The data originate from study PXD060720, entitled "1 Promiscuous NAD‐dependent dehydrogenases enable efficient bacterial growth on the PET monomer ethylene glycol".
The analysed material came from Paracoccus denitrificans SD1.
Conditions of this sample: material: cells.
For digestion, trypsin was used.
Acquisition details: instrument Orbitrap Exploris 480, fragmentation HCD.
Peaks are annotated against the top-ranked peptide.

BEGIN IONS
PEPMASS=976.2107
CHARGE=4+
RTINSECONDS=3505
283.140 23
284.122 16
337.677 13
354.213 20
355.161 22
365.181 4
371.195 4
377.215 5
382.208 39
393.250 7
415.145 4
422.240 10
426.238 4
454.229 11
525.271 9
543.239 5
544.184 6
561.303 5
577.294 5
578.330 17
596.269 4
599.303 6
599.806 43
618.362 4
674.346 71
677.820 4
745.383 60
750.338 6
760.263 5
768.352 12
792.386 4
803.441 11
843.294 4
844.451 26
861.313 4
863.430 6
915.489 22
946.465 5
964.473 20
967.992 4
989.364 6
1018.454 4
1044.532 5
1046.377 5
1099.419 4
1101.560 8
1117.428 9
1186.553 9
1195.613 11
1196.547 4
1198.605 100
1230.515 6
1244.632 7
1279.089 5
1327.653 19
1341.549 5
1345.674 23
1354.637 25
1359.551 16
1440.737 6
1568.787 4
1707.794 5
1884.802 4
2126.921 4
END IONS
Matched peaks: 283.140 b3; 284.122 int(EPG); 337.677 y6^2; 354.213 a4; 355.161 int(PGEA); 365.181 b4-NH3; 371.195 int(GALE); 377.215 y3; 382.208 b4; 393.250 int(PVPV); 415.145 int(PSDD); 422.240 int(PVPQ); 454.229 int(PGEAV); 525.271 int(PGEAVA); 543.239 int(PASDAT); 561.303 b6-NH3; 577.294 y5; 578.330 b6; 596.269 int(PQPASD); 599.806 y12^2; 618.362 int(PVPVPQ); 674.346 y6; 745.383 y7; 803.441 b8; 844.451 y8; 915.489 y9; 1044.532 y10; 1101.560 y11; 1198.605 y12; 1244.632 b13; 1279.089 y25^2; 1327.653 y13; 1345.674 b14; 1440.737 y14; 1568.787 y16
Top candidate: ANPVPVPQPASDATPSDDESETQGALEPGEAVAPAETTR
Confidence: 0.90
Monoisotopic mass: 3900.8137 Da | Intensity explained: 75%
Further peaks fit a co-eluting peptide: VEAGELPAPAPTDAWASDR (2+, m/z 976.97): 599.303 b6; 1018.454 y9; 1186.553 y11; 1354.637 y13